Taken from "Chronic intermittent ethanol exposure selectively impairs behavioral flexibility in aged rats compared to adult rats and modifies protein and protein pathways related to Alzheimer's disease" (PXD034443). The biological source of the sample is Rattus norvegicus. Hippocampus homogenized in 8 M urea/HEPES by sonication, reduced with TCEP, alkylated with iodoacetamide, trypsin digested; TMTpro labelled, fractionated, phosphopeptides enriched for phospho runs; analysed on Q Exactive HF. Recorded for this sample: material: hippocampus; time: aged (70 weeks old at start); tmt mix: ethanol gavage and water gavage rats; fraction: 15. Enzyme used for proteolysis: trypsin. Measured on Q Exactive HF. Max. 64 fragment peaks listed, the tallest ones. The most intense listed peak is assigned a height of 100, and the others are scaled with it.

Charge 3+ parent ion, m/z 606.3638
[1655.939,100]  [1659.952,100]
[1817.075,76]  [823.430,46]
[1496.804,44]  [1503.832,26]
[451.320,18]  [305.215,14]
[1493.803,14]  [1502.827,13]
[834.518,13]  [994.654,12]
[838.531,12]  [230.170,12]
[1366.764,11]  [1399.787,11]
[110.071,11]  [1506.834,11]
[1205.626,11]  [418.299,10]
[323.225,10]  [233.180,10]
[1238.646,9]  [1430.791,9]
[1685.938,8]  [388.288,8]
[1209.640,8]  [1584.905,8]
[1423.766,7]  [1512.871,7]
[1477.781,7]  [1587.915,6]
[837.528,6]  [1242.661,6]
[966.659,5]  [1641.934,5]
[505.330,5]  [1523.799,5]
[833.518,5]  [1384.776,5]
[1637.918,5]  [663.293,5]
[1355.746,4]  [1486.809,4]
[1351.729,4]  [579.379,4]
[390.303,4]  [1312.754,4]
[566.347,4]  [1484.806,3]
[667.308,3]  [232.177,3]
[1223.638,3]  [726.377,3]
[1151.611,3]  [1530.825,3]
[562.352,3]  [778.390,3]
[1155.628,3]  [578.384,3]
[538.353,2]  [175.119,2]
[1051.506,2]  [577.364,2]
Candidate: (tmtpro)-LSGK(tmtpro)PC(cam)DK(tmtpro)
P(correct): 99%
PTMs: a TMTpro tag on the N-terminus, a TMTpro tag on K4, carbamidomethylation on C6 and a TMTpro tag on K8; Molecular formula: C61[13C]21H140N14[15N]6O22S; Bond coverage: 7 of 7; Neutral mass: 1816.070 Da; Termini: one end was not made by the enzyme; Residues whose order the peaks leave open: none
Labelled peaks: 305.215 is whole tag; 390.303 is a1; 418.299 is b1; 451.320 is y1; 505.330 is b2; 562.352 is b3; 566.347 is y2; 726.377 is y3; 823.430 is y4; 966.659 is a4; 994.654 is b4; 1312.754 is y6; 1366.764 is b7; 1399.787 is y7; 1817.075 is p